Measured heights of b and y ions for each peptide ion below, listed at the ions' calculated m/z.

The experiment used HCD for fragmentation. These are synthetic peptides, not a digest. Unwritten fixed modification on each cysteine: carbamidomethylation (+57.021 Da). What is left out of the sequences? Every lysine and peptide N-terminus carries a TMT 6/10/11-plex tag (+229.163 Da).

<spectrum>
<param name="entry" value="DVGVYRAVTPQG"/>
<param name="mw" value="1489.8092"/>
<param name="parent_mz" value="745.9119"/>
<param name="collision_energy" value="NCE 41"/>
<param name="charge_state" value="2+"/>
<masses>204.10 301.15 345.20 402.20 444.27 460.26 495.78 501.29 545.32 595.84 600.36 644.37 708.40 728.40 763.42 891.47 919.52 990.56 1047.56 1089.63 1146.63</masses>
<heights>220 640 890 140 210 270 70 560 50 20 1000 20 20 90 310 80 50 100 180 40 610</heights>
<assignment>"y2" "y3" "b1" "y4" "b2" "b6^2" "b7^2" "b3" "b8^2" "b9^2" "b4" "b10^2" "b11^2" "y7" "b5" "y8" "b6" "b7" "y10" "b8" "y11"</assignment>
</spectrum>

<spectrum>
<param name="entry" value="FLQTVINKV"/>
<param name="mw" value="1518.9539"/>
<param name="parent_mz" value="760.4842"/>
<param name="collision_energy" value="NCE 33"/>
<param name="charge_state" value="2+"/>
<masses>377.24 475.34 490.32 589.39 618.38 701.94 719.43 801.54 818.50 902.59 931.58 1030.65 1045.62 1143.73</masses>
<heights>1000 230 770 710 640 760 460 430 600 550 420 550 140 550</heights>
<assignment>"b1" "y2" "b2" "y3" "b3" "b8^2" "b4" "y5" "b5" "y6" "b6" "y7" "b7" "y8"</assignment>
</spectrum>

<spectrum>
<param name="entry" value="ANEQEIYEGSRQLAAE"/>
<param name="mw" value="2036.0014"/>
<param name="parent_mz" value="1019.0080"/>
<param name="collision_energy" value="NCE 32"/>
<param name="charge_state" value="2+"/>
<masses>148.06 219.10 301.21 415.25 544.29 672.35 687.38 753.87 801.39 817.90 831.43 874.44 909.96 914.48 945.48 960.47 1077.54 1123.54 1206.58 1236.62 1350.64 1365.66 1493.72</masses>
<heights>90 80 520 330 590 270 110 480 770 260 740 460 770 700 1000 200 330 380 520 300 100 90 140</heights>
<assignment>"y1" "y2" "b1" "b2" "b3" "b4" "y6" "b11^2" "b5" "b12^2" "y8" "b13^2" "b14^2" "b6" "b15^2" "y9" "b7" "y10" "b8" "y11" "b10" "y12" "y13"</assignment>
</spectrum>

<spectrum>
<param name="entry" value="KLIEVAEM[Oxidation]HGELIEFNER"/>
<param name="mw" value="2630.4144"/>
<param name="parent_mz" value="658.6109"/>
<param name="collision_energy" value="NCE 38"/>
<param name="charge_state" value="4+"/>
<masses>175.12 294.22 304.16 350.76 407.30 418.20 471.82 509.30 521.36 528.31 556.88 565.27 571.32 587.43 609.01 621.40 622.31 689.72 694.32 694.91 763.44 807.40 813.60 856.48 920.48 942.64 1041.71 1049.53 1106.55 1112.74 1243.61</masses>
<heights>190 70 30 80 120 50 330 70 400 160 520 190 250 10 60 1000 90 10 270 180 10 270 10 10 220 20 10 90 280 20 20</heights>
<assignment>"y1" "b1^2" "y2" "b2^2" "b3^2" "y3" "b4^2" "b9^3" "b5^2" "b10^3" "b6^2" "y4" "b11^3" "b1" "b12^3" "b7^2" "y10^2" "b14^3" "y5" "b8^2" "b9^2" "y6" "b3" "b11^2" "y7" "b4" "b5" "y8" "y9" "b6" "y10"</assignment>
</spectrum>

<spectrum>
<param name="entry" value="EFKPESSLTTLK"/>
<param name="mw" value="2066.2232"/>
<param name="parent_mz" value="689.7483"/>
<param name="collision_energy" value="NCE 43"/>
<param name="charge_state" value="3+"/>
<masses>359.21 376.28 432.27 489.36 506.28 545.32 588.84 590.41 632.35 688.89 691.46 739.42 789.94 804.54 855.02 863.54 891.57 978.60 1089.63 1107.65 1176.67 1204.70 1263.70</masses>
<heights>780 1000 350 520 390 410 250 500 510 190 440 180 90 140 80 220 130 160 60 40 50 390 40</heights>
<assignment>"b1" "y1" "b3^2" "y2" "b2" "b5^2" "b6^2" "y3" "b7^2" "b8^2" "y4" "b9^2" "b10^2" "y5" "y11^2" "b3" "y6" "y7" "b5" "y8" "b6" "y9" "b7"</assignment>
</spectrum>